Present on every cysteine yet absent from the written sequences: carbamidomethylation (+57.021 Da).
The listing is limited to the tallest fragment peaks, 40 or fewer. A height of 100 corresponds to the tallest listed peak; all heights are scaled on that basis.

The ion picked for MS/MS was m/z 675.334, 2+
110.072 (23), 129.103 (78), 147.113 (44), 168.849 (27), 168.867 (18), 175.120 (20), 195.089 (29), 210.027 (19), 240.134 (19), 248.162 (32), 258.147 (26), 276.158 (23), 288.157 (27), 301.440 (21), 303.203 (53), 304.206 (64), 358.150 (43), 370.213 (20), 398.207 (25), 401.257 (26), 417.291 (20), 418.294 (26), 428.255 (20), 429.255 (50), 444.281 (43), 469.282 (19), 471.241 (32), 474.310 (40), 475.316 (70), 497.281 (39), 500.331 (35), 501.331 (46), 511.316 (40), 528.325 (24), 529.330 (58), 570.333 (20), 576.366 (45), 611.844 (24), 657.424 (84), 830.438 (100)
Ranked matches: no peptide assigned
Observed mass: 1348.653 Da

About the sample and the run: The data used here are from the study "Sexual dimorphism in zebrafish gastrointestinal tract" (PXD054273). Sample origin: Danio rerio. Digest: trypsin. Fragment spectra were generated by HCD and measured on Q Exactive HF.